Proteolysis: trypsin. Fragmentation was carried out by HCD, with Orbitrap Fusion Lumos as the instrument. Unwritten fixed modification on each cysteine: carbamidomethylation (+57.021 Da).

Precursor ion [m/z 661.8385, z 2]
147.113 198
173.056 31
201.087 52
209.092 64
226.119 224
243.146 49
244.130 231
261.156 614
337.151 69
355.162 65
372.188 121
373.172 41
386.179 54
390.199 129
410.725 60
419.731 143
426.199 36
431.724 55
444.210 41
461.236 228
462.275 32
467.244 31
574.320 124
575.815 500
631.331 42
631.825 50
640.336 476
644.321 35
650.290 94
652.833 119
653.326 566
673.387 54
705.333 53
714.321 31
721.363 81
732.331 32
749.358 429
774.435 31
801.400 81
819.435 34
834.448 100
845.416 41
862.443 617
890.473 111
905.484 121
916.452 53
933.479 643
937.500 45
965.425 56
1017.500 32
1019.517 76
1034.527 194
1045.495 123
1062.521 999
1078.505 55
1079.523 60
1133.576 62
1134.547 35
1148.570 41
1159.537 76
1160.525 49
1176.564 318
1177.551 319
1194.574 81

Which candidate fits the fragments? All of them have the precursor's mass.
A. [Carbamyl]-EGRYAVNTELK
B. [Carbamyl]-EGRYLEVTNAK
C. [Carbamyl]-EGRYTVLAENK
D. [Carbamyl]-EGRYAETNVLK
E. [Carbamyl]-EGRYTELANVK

Answer C: [Carbamyl]-EGRYTVLAENK.

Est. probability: 0.85
Peak annotations:
* 1062.521 = b9
* 933.479 = b8
* 862.443 = b7
* 261.156 = y2
* 653.326 = parent-NH3++
* 575.815 = y10++
* 749.358 = b6
* 1176.564 = b10
* 244.130 = y2-NH3
* 461.236 = y4
* 147.113 = y1
* 1034.527 = a9
* 390.199 = y3
* 574.320 = y5
* 1045.495 = b9-NH3
* 372.188 = y3-H2O
* 905.484 = a8
* 652.833 = parent-H2O++
* 834.448 = a7
* 650.290 = b5
* 721.363 = a6
* 1159.537 = b10-NH3
* 431.724 = b7++
* 386.179 = b3
* 673.387 = y6
* 916.452 = b8-NH3
* 201.087 = int AE
* 243.146 = y2-H2O
* 937.500 = y8
* 845.416 = b7-NH3
* 444.210 = y4-NH3
* 373.172 = y3-NH3
* 1148.570 = a10
* 732.331 = b6-NH3
* 774.435 = y7
* 173.056 = b1
* 467.244 = b8++